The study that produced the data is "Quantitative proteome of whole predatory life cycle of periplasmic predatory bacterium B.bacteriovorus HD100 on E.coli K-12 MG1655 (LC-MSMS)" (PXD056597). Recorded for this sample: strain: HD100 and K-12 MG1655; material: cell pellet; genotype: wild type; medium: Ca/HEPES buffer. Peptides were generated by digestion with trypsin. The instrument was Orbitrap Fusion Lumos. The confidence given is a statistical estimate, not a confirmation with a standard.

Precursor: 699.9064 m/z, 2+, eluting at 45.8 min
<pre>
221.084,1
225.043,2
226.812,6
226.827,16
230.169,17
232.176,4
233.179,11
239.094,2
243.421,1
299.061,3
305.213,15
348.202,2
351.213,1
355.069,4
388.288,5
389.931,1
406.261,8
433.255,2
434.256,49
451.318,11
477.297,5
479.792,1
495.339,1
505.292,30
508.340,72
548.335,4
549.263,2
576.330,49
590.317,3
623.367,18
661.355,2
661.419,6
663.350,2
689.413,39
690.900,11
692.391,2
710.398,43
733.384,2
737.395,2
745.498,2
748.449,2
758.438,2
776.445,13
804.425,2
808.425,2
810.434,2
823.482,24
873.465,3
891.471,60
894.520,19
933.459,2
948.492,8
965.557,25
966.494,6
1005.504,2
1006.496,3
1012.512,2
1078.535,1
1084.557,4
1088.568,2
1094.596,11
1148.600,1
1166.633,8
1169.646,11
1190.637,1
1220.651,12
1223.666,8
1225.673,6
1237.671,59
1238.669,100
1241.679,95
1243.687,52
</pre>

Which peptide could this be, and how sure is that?
  [+304.2071]-EAALSDGK[+304.2071] (high, 99%)

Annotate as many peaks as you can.
y2: 508.34
b6: 891.47
b3: 576.33
b1: 434.26
y4: 710.40
b4: 689.41
b2: 505.29
y7: 965.56
y5: 823.48
y6: 894.52
y3: 623.37
tag ion: 305.21
b5: 776.45
y1: 451.32
precursor-H2O++: 690.90
a1: 406.26
b7: 948.49
a4: 661.42
a2: 477.30
a3: 548.34
b6-H2O: 873.47
y4-H2O: 692.39
a5: 748.45
b5-H2O: 758.44

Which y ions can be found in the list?
y1, y2, y3, y4, y5, y6 and y7.

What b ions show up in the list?
b1, b2, b3, b4, b5, b6 and b7.

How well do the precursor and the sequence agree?
Taking 699.9078 as the calculated m/z, the error equals -2.1 ppm.